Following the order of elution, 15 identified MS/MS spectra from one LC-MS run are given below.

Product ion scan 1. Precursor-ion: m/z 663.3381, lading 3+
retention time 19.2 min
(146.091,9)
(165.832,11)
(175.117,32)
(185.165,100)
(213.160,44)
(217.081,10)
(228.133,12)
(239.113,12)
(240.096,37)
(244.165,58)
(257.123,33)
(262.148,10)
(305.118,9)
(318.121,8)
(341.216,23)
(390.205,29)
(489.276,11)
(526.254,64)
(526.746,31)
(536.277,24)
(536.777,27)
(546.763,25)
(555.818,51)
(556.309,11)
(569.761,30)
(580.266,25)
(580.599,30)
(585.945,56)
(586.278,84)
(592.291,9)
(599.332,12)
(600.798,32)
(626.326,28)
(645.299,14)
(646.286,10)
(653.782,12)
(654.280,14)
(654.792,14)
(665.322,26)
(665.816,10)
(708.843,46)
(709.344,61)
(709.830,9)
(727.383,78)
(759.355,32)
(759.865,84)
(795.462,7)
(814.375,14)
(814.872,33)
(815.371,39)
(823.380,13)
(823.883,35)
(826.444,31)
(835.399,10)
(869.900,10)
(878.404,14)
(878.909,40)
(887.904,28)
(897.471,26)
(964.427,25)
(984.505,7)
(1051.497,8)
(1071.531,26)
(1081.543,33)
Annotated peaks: {"175.12": "y1", "262.15": "y2", "390.21": "y3", "489.28": "y4", "626.33": "y5", "727.38": "y6", "826.44": "y7", "897.47": "y8", "984.51": "y9", "1071.53": "y10", "536.28": "y10^2+", "600.80": "y11^2+", "665.32": "y12^2+", "708.84": "y13^2+", "759.36": "y14^2+", "823.38": "y15^2+", "213.16": "b2", "341.22": "b3", "592.29": "y11-NH3^2+", "814.38": "y15-H2O^2+", "814.87": "y15-NH3^2+", "878.40": "y16-H2O^2+", "878.91": "y16-NH3^2+", "185.17": "a2", "536.78": "y10^2+ isotope", "709.34": "y13^2+ isotope", "815.37": "y15-NH3^2+ isotope", "823.88": "y15^2+ isotope"}
Likeliest peptide: LVQQTSEESSAVTHVQSR with an M+2 precursor
Confidence: almost certain, 98%

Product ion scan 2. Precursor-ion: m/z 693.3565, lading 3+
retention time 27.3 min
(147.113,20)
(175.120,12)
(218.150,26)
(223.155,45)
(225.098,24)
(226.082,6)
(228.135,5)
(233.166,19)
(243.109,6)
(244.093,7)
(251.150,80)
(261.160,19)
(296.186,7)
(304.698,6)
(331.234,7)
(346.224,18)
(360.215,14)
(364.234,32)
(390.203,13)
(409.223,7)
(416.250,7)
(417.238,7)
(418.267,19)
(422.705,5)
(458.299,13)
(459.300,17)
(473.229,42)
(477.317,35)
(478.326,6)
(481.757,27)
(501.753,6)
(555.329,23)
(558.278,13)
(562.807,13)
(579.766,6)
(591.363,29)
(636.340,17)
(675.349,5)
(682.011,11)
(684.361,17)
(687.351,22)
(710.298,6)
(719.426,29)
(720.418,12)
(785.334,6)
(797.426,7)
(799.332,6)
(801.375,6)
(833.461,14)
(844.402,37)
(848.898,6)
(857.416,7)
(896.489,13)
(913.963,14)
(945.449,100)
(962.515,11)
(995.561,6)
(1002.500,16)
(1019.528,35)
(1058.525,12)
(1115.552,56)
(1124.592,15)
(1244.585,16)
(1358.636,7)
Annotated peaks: {"147.11": "y1", "218.15": "y2", "331.23": "y3", "418.27": "y4", "555.33": "y5", "684.36": "y6", "844.40": "y7", "422.71": "y7^2+", "945.45": "y8", "473.23": "y8^2+", "1058.53": "y9", "1115.55": "y10", "558.28": "y10^2+", "1244.59": "y11", "1358.64": "y12", "857.42": "y15^2+", "913.96": "y16^2+", "251.15": "b2", "364.23": "b3", "477.32": "b4", "591.36": "b5", "296.19": "b5^2+", "719.43": "b6", "360.22": "b6^2+", "833.46": "b7", "417.24": "b7^2+", "962.52": "b8", "481.76": "b8^2+", "1019.53": "b9", "848.90": "y15-NH3^2+", "346.22": "b3-H2O", "459.30": "b4-H2O", "1002.50": "b9-NH3", "501.75": "b9-NH3^2+", "223.16": "a2", "687.35": "parent-NH3^3+", "225.10": "int HS", "226.08": "int NE-H2O", "228.14": "int LN", "243.11": "int NQ", "244.09": "int NE", "409.22": "int HSIA"}
Likeliest peptide: HLLLNQNEGITC(+57.02)EHSIAK with an M+1 precursor
Confidence: almost certain, 99%

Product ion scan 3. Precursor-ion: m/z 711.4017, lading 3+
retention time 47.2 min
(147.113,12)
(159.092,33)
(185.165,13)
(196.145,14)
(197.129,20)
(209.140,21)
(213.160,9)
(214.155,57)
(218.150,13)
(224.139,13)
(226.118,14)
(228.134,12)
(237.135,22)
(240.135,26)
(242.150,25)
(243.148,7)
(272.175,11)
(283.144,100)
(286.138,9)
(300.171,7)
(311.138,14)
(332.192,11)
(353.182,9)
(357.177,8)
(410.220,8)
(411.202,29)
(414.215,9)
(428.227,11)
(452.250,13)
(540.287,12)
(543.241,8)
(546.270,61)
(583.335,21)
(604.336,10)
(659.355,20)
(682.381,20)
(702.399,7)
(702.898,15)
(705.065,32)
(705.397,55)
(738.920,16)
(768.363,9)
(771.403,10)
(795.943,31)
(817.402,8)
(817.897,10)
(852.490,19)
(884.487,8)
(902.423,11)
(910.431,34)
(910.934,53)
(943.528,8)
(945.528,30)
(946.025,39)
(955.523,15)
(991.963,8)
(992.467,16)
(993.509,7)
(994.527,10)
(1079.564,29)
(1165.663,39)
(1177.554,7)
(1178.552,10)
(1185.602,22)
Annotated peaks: {"147.11": "y1", "546.27": "y5", "659.36": "y6", "1079.56": "y10", "540.29": "y10^2+", "604.34": "y11^2+", "682.38": "y13^2+", "738.92": "y14^2+", "795.94": "y15^2+", "852.49": "y16^2+", "945.53": "y17^2+", "242.15": "b2", "428.23": "b3", "224.14": "b2-H2O", "410.22": "b3-H2O", "411.20": "b3-NH3", "214.16": "a2", "705.07": "parent-H2O^3+", "705.40": "parent-NH3^3+", "185.17": "int VL-CO", "209.14": "int HV-CO", "213.16": "int VL", "228.13": "int LN", "237.14": "int HV", "272.18": "int IW-CO", "300.17": "int IW", "414.22": "int WLN", "159.09": "imm. W", "946.03": "y17^2+ isotope"}
Likeliest peptide: QIWLNLGVKPSHVLPGNMK with an M+1 precursor
Confidence: almost certain, 99%

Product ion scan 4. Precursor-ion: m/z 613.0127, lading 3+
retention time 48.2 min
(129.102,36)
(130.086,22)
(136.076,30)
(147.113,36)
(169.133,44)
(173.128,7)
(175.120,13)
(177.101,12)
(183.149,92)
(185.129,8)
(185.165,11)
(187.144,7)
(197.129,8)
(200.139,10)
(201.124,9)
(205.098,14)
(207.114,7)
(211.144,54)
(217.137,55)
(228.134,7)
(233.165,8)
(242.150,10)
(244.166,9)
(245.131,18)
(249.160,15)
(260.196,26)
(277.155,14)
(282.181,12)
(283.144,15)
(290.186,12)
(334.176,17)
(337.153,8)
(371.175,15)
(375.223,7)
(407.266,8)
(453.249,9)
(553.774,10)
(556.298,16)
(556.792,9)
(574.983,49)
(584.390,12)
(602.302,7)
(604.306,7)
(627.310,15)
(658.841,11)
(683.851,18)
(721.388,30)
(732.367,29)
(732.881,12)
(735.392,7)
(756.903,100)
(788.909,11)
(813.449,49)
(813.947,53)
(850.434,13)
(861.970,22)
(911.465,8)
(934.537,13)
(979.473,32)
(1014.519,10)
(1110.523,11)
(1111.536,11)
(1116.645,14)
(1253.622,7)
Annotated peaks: {"147.11": "y1", "260.20": "y2", "407.27": "y3", "1116.65": "y9", "721.39": "y12^2+", "756.90": "y13^2+", "813.45": "y14^2+", "861.97": "y15^2+", "574.98": "y15^3+", "211.14": "b2", "658.84": "b12^2+", "788.91": "b14^2+", "129.10": "y1-H2O", "130.09": "y1-NH3", "183.15": "a2", "242.15": "int IAG", "282.18": "int PIA", "813.95": "y14^2+ isotope"}
Likeliest peptide: LPIAGMHPDRVELFIK with an M+1 precursor
Confidence: almost certain, 99%

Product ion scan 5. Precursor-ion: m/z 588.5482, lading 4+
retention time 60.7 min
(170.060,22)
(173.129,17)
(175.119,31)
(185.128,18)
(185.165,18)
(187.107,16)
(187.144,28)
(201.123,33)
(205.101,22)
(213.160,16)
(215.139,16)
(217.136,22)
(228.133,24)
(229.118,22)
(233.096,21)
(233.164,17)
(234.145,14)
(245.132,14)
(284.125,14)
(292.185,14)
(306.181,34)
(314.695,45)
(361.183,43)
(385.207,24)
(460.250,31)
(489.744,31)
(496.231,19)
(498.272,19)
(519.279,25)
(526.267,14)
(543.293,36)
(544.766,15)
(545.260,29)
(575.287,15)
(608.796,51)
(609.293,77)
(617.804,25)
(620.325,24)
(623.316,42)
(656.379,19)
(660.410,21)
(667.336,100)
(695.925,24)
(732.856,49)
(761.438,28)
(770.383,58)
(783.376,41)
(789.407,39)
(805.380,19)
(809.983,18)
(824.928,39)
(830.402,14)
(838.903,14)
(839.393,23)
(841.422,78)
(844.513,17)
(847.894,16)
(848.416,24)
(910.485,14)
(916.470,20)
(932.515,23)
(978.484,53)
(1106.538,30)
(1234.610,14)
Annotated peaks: {"175.12": "y1", "361.18": "y3", "460.25": "y4", "623.32": "y5", "770.38": "y6", "841.42": "y7", "978.48": "y8", "489.74": "y8^2+", "1106.54": "y9", "617.80": "y10^2+", "667.34": "y11^2+", "732.86": "y12^2+", "783.38": "y13^2+", "847.89": "y14^2+", "543.29": "b4", "656.38": "b5", "544.77": "y9-H2O^2+", "545.26": "y9-NH3^2+", "608.80": "y10-H2O^2+", "609.29": "y10-NH3^2+", "838.90": "y14-H2O^2+", "839.39": "y14-NH3^2+", "526.27": "b4-NH3", "201.12": "int DL-CO", "205.10": "int TM-CO", "228.13": "int VQ", "229.12": "int DL", "233.10": "int TM"}
Likeliest peptide: WKDLIETMVQQHAFYVGER with an M+1 precursor
Confidence: almost certain, 99%

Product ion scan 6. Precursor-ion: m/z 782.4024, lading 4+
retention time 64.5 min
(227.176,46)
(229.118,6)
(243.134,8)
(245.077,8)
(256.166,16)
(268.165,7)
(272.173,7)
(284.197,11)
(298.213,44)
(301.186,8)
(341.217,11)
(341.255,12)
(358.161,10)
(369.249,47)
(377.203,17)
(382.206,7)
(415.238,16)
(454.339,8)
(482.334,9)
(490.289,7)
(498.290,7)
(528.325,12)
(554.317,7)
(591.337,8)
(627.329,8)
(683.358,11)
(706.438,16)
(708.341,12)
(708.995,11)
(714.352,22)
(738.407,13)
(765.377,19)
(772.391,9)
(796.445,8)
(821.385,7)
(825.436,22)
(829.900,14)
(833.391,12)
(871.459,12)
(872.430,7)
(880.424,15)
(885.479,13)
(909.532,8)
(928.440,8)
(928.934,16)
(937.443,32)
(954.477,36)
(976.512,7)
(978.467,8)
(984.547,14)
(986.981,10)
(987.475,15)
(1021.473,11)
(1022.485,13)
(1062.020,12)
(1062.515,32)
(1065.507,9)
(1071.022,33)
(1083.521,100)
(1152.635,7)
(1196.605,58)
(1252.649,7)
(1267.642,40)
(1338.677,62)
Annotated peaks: {"554.32": "y4", "683.36": "y5", "796.45": "y6", "909.53": "y7", "1252.65": "y10", "765.38": "y12^2+", "829.90": "y13^2+", "880.42": "y14^2+", "937.44": "y15^2+", "986.98": "y16^2+", "1071.02": "y18^2+", "714.35": "y18^3+", "284.20": "b3", "415.24": "b4", "528.33": "b5", "885.48": "b8", "984.55": "b9", "1152.64": "b11", "821.39": "y13-NH3^2+", "928.44": "y15-H2O^2+", "928.93": "y15-NH3^2+", "978.47": "y16-NH3^2+", "1062.02": "y18-H2O^2+", "1062.52": "y18-NH3^2+", "268.17": "int VPA", "358.16": "int LDE", "382.21": "int PAVN", "987.48": "y16^2+ isotope"}
Likeliest peptide: LGIMILDEVPAVNTENYNNDLLENHKR with an M+2 precursor
Confidence: almost certain, 99%

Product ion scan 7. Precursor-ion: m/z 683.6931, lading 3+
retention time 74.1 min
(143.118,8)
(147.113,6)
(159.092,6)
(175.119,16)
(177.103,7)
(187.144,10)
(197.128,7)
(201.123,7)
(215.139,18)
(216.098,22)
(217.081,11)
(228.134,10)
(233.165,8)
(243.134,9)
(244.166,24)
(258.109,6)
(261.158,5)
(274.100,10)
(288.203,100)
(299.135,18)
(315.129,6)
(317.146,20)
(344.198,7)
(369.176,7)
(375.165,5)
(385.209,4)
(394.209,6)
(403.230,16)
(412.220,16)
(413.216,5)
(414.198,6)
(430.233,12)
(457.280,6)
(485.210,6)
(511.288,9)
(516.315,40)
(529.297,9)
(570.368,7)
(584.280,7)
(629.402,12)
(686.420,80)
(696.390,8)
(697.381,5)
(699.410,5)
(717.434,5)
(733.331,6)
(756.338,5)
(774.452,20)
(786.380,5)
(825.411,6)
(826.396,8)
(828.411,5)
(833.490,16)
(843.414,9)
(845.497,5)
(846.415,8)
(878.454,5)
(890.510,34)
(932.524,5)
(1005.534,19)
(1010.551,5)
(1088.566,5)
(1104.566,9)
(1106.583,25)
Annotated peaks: {"175.12": "y1", "288.20": "y2", "403.23": "y3", "516.32": "y4", "629.40": "y5", "686.42": "y6", "833.49": "y7", "890.51": "y8", "1005.53": "y9", "1106.58": "y10", "216.10": "b2", "317.15": "b3", "430.23": "b4", "529.30": "b5", "843.41": "b8", "1088.57": "y10-H2O", "299.14": "b3-H2O", "412.22": "b4-H2O", "511.29": "b5-H2O", "825.41": "b8-H2O", "826.40": "b8-NH3", "187.14": "int TI-CO", "197.13": "int TI-H2O", "201.12": "int VT", "215.14": "int TI", "217.08": "int TD", "228.13": "int VQ", "258.11": "int QE", "315.13": "int QEG", "414.20": "int VQEG"}
Likeliest peptide: TNTIVQEGVTDGFGIIDIR with an M+1 precursor
Confidence: almost certain, 99%

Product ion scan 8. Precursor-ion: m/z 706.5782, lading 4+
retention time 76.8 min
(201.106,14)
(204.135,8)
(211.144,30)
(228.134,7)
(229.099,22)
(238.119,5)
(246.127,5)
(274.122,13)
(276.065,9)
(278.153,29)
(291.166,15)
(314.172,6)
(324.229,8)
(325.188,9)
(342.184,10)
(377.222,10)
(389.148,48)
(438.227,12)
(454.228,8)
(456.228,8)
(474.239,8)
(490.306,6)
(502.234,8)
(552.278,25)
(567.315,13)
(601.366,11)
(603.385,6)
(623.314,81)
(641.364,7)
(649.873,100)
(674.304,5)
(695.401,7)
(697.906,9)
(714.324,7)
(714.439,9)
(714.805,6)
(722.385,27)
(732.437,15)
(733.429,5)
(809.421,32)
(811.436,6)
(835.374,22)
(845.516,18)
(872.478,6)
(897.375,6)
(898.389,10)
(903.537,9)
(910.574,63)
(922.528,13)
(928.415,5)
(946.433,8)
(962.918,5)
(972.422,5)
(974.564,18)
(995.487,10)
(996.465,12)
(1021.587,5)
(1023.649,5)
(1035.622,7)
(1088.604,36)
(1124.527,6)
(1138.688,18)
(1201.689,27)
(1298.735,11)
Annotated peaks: {"204.14": "y2", "291.17": "y3", "438.23": "y4", "552.28": "y5", "623.31": "y6", "722.39": "y7", "809.42": "y8", "995.49": "y9", "1124.53": "y10", "946.43": "y16^2+", "238.12": "b3-H2O", "228.13": "a3", "342.18": "int PMI", "456.23": "int PMIN", "674.30": "int PMINSM"}
Likeliest peptide: GTPMINSMVEWDHSIEWSVANFSGK with an M+1 precursor
Confidence: highly likely, 85%

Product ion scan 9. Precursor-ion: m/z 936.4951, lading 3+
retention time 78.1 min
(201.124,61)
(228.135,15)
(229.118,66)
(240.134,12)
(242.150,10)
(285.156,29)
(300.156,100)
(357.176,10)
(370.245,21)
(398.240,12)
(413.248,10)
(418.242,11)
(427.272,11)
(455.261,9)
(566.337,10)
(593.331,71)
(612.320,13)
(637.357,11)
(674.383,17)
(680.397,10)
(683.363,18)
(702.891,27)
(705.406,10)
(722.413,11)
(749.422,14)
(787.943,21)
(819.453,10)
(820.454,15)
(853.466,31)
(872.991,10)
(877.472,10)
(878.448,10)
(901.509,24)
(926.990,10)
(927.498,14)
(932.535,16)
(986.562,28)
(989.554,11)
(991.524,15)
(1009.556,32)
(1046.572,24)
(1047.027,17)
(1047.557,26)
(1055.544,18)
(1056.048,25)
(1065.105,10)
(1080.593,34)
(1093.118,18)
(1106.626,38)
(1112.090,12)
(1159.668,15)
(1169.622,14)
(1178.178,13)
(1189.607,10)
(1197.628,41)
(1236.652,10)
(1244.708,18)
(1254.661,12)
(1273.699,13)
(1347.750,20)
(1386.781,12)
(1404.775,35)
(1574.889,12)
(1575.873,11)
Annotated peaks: {"593.33": "y5", "749.42": "y7", "1009.56": "y9", "1106.63": "y10", "877.47": "y15^2+", "926.99": "y16^2+", "991.52": "y17^2+", "1055.54": "y18^2+", "1112.09": "y19^2+", "1197.63": "y21^2+", "229.12": "b2", "300.16": "b3", "674.38": "y6-H2O", "1047.03": "y18-NH3^2+", "201.12": "a2", "242.15": "int AIG", "285.16": "int IGN", "357.18": "int QEV", "398.24": "int IGNI", "927.50": "y16^2+ isotope", "1056.05": "y18^2+ isotope"}
Likeliest peptide: DIAIGNIQEVDFQEKPFLGVPFTTK with an M+1 precursor
Confidence: almost certain, 98%

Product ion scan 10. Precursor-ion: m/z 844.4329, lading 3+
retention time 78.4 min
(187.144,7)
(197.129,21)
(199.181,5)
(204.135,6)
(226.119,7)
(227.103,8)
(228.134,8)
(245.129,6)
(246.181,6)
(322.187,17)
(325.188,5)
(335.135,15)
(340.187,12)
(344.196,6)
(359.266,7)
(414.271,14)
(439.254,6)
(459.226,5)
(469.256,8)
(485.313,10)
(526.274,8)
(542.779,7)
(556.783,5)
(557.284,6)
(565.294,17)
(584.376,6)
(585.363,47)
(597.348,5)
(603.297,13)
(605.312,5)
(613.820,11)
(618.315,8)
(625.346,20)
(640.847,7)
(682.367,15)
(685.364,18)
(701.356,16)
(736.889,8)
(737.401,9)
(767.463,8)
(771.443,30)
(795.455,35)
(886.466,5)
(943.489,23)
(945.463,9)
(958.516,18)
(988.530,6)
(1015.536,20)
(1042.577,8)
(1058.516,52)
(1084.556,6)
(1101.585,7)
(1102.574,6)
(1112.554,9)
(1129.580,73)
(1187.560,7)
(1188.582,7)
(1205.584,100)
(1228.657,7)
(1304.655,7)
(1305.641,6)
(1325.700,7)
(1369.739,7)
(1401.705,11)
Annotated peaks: {"246.18": "y2", "359.27": "y3", "585.36": "y5", "771.44": "y6", "886.47": "y7", "943.49": "y8", "1058.52": "y9", "1205.58": "y10", "603.30": "y10^2+", "1304.66": "y11", "1401.71": "y12", "701.36": "y12^2+", "322.19": "b3", "469.26": "b4", "526.27": "b5", "625.35": "b6", "682.37": "b7", "795.46": "b8", "958.52": "b9", "1015.54": "b10", "1129.58": "b11", "565.29": "b11^2+", "613.82": "b12^2+", "1325.70": "b13", "736.89": "b14^2+", "1112.55": "b11-NH3", "556.78": "b11-NH3^2+", "605.31": "b12-NH3^2+", "597.35": "a6", "1101.59": "a11", "197.13": "int PV", "227.10": "int PE", "335.14": "int YGN", "340.19": "int PEL", "344.20": "int PVF", "439.25": "int PELV", "459.23": "int PVFN(+0.98)", "557.28": "b11-NH3^2+ isotope"}
Likeliest peptide: ALHFGVGLYGNPVFN(+0.98)GDWPELVK with an M+1 precursor
Confidence: highly likely, 90%

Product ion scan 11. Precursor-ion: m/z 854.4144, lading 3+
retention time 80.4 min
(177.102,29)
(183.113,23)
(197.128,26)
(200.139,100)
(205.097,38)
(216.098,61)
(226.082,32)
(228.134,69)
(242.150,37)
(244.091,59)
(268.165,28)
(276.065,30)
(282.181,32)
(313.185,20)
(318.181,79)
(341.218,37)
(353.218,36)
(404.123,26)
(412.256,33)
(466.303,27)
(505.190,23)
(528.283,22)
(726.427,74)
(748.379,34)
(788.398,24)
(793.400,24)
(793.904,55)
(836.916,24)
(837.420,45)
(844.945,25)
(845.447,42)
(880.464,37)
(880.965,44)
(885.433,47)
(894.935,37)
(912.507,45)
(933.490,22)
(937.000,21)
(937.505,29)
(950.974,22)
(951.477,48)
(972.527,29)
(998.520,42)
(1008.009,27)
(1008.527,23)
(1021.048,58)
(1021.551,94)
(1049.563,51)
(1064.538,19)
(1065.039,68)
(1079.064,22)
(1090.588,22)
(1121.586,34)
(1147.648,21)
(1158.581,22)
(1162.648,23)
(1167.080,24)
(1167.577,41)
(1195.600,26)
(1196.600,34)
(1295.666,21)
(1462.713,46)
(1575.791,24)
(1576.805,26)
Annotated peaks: {"748.38": "y6", "885.43": "y7", "998.52": "y8", "1462.71": "y12", "1575.79": "y13", "788.40": "y13^2+", "844.95": "y14^2+", "880.46": "y15^2+", "937.00": "y16^2+", "972.53": "y17^2+", "1021.05": "y18^2+", "1158.58": "y20^2+", "244.09": "b2", "404.12": "b3", "226.08": "b2-H2O", "216.10": "a2", "282.18": "int PAL", "353.22": "int PALA", "466.30": "int PALAL", "845.45": "y14^2+ isotope", "880.97": "y15^2+ isotope", "937.51": "y16^2+ isotope", "1021.55": "y18^2+ isotope", "1576.81": "y13 isotope"}
Likeliest peptide: NEC(+57.02)DPALALLSDYVLHNTNIMR with an M+2 precursor
Confidence: almost certain, 99%

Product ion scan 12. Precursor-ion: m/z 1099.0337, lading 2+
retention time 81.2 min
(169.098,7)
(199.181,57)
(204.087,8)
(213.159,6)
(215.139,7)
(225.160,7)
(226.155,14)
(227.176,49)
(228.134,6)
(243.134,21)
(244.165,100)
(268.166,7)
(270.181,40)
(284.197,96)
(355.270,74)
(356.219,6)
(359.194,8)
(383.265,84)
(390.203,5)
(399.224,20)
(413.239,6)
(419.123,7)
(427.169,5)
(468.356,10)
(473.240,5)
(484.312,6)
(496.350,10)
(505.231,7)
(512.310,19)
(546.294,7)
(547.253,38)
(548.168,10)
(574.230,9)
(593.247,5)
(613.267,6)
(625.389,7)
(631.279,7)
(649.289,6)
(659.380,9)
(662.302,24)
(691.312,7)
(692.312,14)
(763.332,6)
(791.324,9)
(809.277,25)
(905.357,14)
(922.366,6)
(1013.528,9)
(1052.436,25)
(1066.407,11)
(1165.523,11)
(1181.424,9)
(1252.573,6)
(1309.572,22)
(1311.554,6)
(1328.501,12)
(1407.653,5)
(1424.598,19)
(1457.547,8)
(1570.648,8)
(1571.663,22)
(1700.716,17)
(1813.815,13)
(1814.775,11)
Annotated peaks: {"244.17": "y2", "359.19": "y3", "547.25": "y5", "791.32": "y7", "905.36": "y8", "1052.44": "y9", "1165.52": "y10", "1309.57": "y12", "1424.60": "y13", "1571.66": "y14", "1700.72": "y15", "1813.82": "y16", "227.18": "b2", "284.20": "b3", "383.27": "b4", "496.35": "b5", "625.39": "b6", "226.16": "y2-H2O", "1013.53": "b10-H2O", "199.18": "a2", "355.27": "a4", "468.36": "a5", "213.16": "int VI", "215.14": "int IE-CO", "243.13": "int IE", "270.18": "int IGV", "390.20": "int IEF", "399.22": "int GVIE", "419.12": "int N(+0.98)GMD", "505.23": "int IEFD"}
Likeliest peptide: IIGVIEFDGSIFNEN(+0.98)GMDPK with an M+1 precursor
Confidence: highly likely, 85%

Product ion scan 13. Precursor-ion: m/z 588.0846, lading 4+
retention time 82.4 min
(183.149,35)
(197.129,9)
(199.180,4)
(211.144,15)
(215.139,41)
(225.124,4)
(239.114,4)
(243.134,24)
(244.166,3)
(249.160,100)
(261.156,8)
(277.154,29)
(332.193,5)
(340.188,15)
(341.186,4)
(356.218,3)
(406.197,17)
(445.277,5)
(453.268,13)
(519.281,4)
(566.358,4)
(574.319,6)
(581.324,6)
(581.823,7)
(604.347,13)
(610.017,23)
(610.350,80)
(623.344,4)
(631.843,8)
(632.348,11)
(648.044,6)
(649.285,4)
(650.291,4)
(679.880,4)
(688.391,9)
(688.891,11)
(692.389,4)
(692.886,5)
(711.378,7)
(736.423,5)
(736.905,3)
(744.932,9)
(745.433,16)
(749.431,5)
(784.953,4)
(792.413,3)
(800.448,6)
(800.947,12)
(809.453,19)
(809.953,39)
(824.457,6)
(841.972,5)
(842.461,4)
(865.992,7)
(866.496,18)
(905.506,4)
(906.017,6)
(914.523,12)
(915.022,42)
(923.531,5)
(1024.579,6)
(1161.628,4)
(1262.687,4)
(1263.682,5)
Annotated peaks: {"261.16": "y2", "332.19": "y3", "445.28": "y4", "574.32": "y5", "711.38": "y6", "824.46": "y7", "923.53": "y8", "1024.58": "y9", "1161.63": "y10", "581.32": "y10^2+", "1262.69": "y11", "631.84": "y11^2+", "688.39": "y12^2+", "744.93": "y13^2+", "809.45": "y14^2+", "865.99": "y15^2+", "914.52": "y16^2+", "610.02": "y16^3+", "277.15": "b2", "406.20": "b3", "519.28": "b4", "453.27": "y8-H2O^2+", "679.88": "y12-NH3^2+", "736.42": "y13-NH3^2+", "800.45": "y14-H2O^2+", "249.16": "a2", "183.15": "int LP-CO", "197.13": "int IT-H2O", "211.14": "int LP", "215.14": "int IT", "225.12": "int IE-H2O", "239.11": "int TH", "243.13": "int IE", "340.19": "int ELP", "356.22": "int IEL", "566.36": "int PIELI", "581.82": "y10^2+ isotope", "610.35": "y16^3+ isotope", "632.35": "y11^2+ isotope", "688.89": "y12^2+ isotope", "745.43": "y13^2+ isotope", "800.95": "y14-H2O^2+ isotope", "809.95": "y14^2+ isotope", "866.50": "y15^2+ isotope", "915.02": "y16^2+ isotope", "1263.68": "y11 isotope"}
Likeliest peptide: YIELPIELITHTVLHELANK with an M+3 precursor
Confidence: almost certain, 99%

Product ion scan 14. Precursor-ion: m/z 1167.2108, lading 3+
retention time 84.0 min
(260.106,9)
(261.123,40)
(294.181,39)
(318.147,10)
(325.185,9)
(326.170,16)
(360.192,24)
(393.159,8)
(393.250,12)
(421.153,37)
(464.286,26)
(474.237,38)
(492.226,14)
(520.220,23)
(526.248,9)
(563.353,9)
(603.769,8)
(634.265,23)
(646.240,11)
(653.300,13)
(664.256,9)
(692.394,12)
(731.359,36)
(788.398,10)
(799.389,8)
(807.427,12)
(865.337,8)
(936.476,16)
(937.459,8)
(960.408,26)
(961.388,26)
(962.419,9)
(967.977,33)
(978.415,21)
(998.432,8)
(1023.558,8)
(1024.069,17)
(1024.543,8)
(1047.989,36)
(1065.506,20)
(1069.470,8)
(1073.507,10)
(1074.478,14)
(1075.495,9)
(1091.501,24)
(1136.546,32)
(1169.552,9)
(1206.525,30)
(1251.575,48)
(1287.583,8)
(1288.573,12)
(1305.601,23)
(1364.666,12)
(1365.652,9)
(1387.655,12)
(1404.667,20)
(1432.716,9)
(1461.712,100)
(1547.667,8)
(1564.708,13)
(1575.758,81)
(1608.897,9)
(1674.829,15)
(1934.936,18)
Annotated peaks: {"294.18": "y2", "393.25": "y3", "464.29": "y4", "563.35": "y5", "692.39": "y6", "807.43": "y7", "936.48": "y8", "1065.51": "y9", "1136.55": "y10", "1251.58": "y11", "1364.67": "y12", "1461.71": "y13", "731.36": "y13^2+", "1575.76": "y14", "1674.83": "y15", "1934.94": "y17", "967.98": "y17^2+", "1047.99": "y18^2+", "664.26": "b6", "865.34": "b8", "978.42": "b9", "1091.50": "b10", "1206.53": "b11", "1305.60": "b12", "1404.67": "b13", "1564.71": "b14", "646.24": "b6-H2O", "960.41": "b9-H2O", "961.39": "b9-NH3", "1074.48": "b10-NH3", "1287.58": "b12-H2O", "1288.57": "b12-NH3", "1387.66": "b13-NH3", "1547.67": "b14-NH3", "260.11": "int VC(+57.02)", "261.12": "int PY", "325.19": "int NPI", "326.17": "int PID", "360.19": "int PYV", "421.15": "int C(+57.02)PY", "474.24": "int PYVN", "520.22": "int VC(+57.02)PY", "526.25": "int PIDAE"}
Likeliest peptide: EYAGNESNLIDVVC(+57.02)PYVNPIDAEEDEVAVFK with an M+1 precursor
Confidence: almost certain, 99%

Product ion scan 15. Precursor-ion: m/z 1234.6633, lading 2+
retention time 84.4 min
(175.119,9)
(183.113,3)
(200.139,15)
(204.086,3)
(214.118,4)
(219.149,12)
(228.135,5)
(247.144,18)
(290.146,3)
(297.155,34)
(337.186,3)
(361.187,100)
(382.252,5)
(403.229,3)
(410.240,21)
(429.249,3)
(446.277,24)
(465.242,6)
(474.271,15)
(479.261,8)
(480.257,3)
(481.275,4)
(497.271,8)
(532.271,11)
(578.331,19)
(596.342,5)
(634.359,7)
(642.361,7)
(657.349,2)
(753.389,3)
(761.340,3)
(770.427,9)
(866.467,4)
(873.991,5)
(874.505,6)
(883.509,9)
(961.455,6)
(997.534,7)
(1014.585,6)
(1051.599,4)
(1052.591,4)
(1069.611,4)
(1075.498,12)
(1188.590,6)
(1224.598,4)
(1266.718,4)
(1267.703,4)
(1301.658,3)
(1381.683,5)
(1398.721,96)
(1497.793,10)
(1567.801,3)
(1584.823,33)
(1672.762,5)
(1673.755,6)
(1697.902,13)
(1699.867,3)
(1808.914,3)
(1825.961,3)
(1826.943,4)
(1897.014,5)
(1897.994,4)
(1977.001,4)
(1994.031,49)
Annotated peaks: {"175.12": "y1", "290.15": "y2", "403.23": "y3", "532.27": "y4", "761.34": "y6", "961.46": "y8", "1075.50": "y9", "1188.59": "y10", "1301.66": "y11", "1398.72": "y12", "1497.79": "y13", "1584.82": "y14", "1697.90": "y15", "1825.96": "y16", "1897.01": "y17", "1994.03": "y18", "997.53": "y18^2+", "247.14": "b2", "361.19": "b3", "474.27": "b4", "642.36": "b6", "770.43": "b7", "883.51": "b8", "1069.61": "b10", "1381.68": "y12-NH3", "1567.80": "y14-NH3", "1808.91": "y16-NH3", "1977.00": "y18-NH3", "753.39": "b7-NH3", "866.47": "b8-NH3", "1051.60": "b10-H2O", "1052.59": "b10-NH3", "219.15": "a2", "446.28": "a4", "200.14": "int NI-CO", "214.12": "int VN", "228.14": "int NI", "297.16": "int PAQ", "410.24": "int IPAQ", "497.27": "int PAQIS", "596.34": "int PAQISV"}
Likeliest peptide: FVNIPAQISVPLLNSLNDEIDR with an M+1 precursor
Confidence: almost certain, 99%

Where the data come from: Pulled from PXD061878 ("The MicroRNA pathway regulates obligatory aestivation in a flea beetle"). Species of origin: Psylliodes chrysocephalus. The sample: material: whole body, adult females (pool of 4). Digestion was done with trypsin. Acquisition: HCD on Q Exactive.